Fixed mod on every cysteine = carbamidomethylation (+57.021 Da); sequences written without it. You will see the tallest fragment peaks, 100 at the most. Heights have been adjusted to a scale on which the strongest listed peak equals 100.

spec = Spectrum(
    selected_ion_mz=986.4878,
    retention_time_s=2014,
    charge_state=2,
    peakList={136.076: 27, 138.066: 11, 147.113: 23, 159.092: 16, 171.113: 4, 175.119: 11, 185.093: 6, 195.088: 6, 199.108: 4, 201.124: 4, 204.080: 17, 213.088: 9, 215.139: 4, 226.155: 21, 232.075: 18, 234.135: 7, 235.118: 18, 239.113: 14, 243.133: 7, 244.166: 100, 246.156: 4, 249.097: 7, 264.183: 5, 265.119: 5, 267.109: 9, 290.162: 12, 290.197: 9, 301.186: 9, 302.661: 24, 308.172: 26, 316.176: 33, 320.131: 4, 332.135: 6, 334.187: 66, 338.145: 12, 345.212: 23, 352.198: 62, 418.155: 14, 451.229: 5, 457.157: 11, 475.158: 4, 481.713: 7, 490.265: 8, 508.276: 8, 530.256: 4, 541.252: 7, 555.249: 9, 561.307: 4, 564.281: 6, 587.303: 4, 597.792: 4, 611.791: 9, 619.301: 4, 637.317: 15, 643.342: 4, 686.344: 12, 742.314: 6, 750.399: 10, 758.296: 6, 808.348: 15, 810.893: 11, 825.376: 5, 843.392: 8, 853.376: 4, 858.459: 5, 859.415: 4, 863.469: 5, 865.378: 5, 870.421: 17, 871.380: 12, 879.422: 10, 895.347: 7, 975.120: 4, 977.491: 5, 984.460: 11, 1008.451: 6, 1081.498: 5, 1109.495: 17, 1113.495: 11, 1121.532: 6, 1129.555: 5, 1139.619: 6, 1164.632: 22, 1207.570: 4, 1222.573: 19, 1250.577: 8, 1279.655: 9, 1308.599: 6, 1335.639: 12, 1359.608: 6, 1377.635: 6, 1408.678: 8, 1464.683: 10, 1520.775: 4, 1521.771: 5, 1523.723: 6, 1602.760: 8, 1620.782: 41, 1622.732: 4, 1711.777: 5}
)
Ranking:
* ITHPDEDGPFLIEYTPK (confidence 99%)
PTMs: none | Molecular formula: C91H134N20O29 | Error: -0.8 ppm | Intensity explained: 58% | Bonds covered: 15 of 16 | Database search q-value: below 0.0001 | Protein: Filamin (EmuJ_000859700, A0A068YFL8) | Position in protein: 412-428
Fragment assignments: [(147.113, "y1 +K"), (244.166, "y2 +P"), (345.212, "y3 +T"), (508.276, "y4 +Y"), (637.317, "y5 +E"), (750.399, "y6 +I"), (1164.632, "y10"), (1279.655, "y11 +D"), (1523.723, "y13 +DE"), (1620.782, "y14 +P"), (810.893, "y14^2+"), (879.422, "y15^2+ +H"), (215.139, "b2 +IT"), (352.198, "b3 +H"), (564.281, "b5 +PD"), (808.348, "b7 +ED"), (865.378, "b8 +G"), (481.713, "b9^2+ +P"), (1109.495, "b10 +F"), (555.249, "b10^2+"), (1222.573, "b11 +L"), (611.791, "b11^2+"), (1464.683, "b13 +IE"), (226.155, "y2-18"), (490.265, "y4-18"), (619.301, "y5-18"), (1602.760, "y14-18"), (870.421, "y15-18^2+"), (334.187, "b3-18"), (1081.498, "a10"), (977.491, "parent-18^2+"), (171.113, "TP-28 internal"), (185.093, "PD-28 internal"), (199.108, "TP internal"), (213.088, "PD internal"), (235.118, "HP internal"), (239.113, "TH internal"), (243.133, "IE internal"), (265.119, "YT internal"), (457.157, "PDED internal"), (136.076, "imm Y")]

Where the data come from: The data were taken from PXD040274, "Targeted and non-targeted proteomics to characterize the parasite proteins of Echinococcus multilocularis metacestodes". Source species: Echinococcus multilocularis. Conditions of this sample: material: metacestode vesicle tissue; method: nanoLC C18, Q Exactive, data-dependent label-free. Cleaved with trypsin. Which fragmentation method? HCD.